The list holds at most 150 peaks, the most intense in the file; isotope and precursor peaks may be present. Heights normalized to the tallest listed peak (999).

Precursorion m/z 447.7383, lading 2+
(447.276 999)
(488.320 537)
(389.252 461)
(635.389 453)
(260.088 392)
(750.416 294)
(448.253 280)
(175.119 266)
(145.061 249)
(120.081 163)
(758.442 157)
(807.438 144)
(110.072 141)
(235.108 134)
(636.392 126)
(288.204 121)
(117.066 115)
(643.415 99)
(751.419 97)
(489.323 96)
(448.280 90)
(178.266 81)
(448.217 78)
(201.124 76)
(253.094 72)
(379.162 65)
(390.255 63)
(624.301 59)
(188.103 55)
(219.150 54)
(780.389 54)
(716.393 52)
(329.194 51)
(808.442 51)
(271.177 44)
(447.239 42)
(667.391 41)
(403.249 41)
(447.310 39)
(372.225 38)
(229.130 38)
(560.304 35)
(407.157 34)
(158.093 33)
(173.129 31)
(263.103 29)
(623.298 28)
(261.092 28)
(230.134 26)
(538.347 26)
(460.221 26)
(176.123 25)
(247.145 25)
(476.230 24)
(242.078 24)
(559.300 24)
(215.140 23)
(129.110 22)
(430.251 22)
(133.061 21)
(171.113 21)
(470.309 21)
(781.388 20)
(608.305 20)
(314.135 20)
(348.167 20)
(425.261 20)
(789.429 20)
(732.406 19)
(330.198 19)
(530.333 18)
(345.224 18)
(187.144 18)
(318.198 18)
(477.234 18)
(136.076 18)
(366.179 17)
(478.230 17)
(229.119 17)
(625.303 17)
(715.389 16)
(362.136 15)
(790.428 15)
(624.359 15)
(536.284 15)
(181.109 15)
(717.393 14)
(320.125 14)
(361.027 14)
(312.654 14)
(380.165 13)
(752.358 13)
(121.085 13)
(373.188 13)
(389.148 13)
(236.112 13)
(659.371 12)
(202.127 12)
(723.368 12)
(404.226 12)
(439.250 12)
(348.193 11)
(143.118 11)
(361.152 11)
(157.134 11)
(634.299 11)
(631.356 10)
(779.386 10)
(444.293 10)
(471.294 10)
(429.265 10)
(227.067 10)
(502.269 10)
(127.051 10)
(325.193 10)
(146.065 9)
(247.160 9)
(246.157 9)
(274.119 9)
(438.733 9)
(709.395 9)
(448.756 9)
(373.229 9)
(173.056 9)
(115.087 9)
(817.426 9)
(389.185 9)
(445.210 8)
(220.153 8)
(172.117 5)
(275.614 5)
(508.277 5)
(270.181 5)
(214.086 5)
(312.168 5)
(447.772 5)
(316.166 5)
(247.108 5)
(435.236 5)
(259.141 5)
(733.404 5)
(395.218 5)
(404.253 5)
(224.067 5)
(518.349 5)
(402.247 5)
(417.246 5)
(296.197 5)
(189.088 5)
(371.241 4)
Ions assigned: 488.320 (y(4)), 389.252 (y(3)), 635.389 (y(5)), 260.088 (b(3)), 750.416 (y(6)), 175.119 (y(1)), 145.061 (b(2)), 120.081 (Imm-F), 807.438 (y(7)), 235.108 (int. DF-CO), 636.392 (y(5) 13C), 288.204 (y(2)), 117.066 (a(2)), 751.419 (y(6) 13C), 489.323 (y(4) 13C), 201.124 (int. VT), 379.162 (a(4)), 390.255 (y(3) 13C), 219.150 (int. FV-CO), 808.442 (y(7) 13C), 271.177 (y(2)-NH3), 372.225 (y(3)-NH3), 407.157 (b(4)), 158.093 (y(1)-NH3), 173.129 (int. VT-CO), 263.103 (int. DF), 261.092 (b(3) 13C), 176.123 (y(1) 13C), 247.145 (int. FV), 242.078 (b(3)-H2O), 215.140 (int. TL), 470.309 (y(4)-H2O), 789.429 (y(7)-H2O), 732.406 (y(6)-H2O), 187.144 (int. TL-CO), 318.198 (y(5)^2+), 790.428 (y(7)-H2O 13C), 320.125 (int. GDF), 380.165 (a(4) 13C), 121.085 (Imm-F 13C), 389.148 (b(4)-H2O), 236.112 (int. DF-CO 13C), 202.127 (int. VT 13C), 404.226 (y(7)^2+), 348.193 (int. FVT), 471.294 (y(4)-NH3), 127.051 (b(2)-H2O), 146.065 (b(2) 13C), 438.733 (prec-H2O^2+), 373.229 (y(3)-NH3 13C), 173.056 (int. GD), 220.153 (int. FV-CO 13C), 733.404 (y(6)-H2O 13C), 395.218 (y(7)-H2O^2+), 371.241 (y(3)-H2O)
Candidates:
* SGDFVTLR (0.99)
Mods: none | Monoisotopic mass: 893.4607 Da | Explained intensity: 57% | Bond coverage: 7 of 7 | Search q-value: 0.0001 | Protein: Arginine--tRNA ligase (argS, Q2K975) | Protein positions: 404-411 | Order not shown by the fragments: none
Probably mixed in: LGVFM(+15.99)PGR [z=2] - 171.113 (b(2)), 270.181 (b(3)), 329.194 (y(3)), 476.230 (y(4)), 623.298 (y(5)), 779.386 (y(7))

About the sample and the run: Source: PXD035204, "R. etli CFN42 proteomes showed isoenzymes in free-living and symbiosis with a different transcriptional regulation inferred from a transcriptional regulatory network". The material is from Rhizobium etli CFN 42. The sample: strain: CFN42; material: free-living cells; setting: free-living culture; time: 6 h growth; medium: minimal medium with ammonium chloride and succinate. The protein sample was treated with trypsin for digestion. Acquisition: HCD on LTQ.